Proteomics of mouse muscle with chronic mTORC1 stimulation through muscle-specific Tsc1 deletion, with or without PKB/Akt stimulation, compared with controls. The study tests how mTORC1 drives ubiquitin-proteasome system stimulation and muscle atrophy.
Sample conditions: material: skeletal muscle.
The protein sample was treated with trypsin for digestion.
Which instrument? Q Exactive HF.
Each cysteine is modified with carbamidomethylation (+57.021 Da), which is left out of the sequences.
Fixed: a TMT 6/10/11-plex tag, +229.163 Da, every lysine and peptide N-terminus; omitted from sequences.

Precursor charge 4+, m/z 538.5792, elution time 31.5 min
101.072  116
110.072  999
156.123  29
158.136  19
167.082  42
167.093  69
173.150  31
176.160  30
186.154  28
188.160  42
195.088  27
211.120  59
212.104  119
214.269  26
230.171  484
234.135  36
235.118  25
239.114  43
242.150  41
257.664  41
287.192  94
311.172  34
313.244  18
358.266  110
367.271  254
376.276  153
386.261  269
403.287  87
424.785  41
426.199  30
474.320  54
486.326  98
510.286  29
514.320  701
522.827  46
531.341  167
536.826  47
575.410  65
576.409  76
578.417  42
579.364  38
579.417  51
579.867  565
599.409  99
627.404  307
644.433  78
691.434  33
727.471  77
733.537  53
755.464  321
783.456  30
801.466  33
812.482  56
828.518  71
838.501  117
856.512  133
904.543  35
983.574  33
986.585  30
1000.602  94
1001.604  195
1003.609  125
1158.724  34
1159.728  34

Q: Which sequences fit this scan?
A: GVQLQTHPNVDKK (0.99)

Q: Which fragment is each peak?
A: 101.072 -> immonium Q, 110.072 -> immonium H, 211.120 -> internal TH-CO, 212.104 -> internal PN, 230.171 -> whole tag, 235.118 -> internal HP, 239.114 -> internal TH, 242.150 -> internal QL, 287.192 -> b1, 311.172 -> internal PNV, 358.266 -> a2, 367.271 -> y2^2, 376.276 -> y1, 386.261 -> b2, 424.785 -> y3^2, 426.199 -> internal PNVD, 474.320 -> y4^2, 486.326 -> a3, 514.320 -> b3, 522.827 -> y5-NH3^2, 531.341 -> y5^2, 579.867 -> y6^2, 599.409 -> a4, 627.404 -> b4, 727.471 -> a5, 733.537 -> y2, 755.464 -> b5, 783.456 -> internal PNVDK, 828.518 -> a6, 838.501 -> b6-H2O, 856.512 -> b6, 1158.724 -> y6, 1159.728 -> y6 13C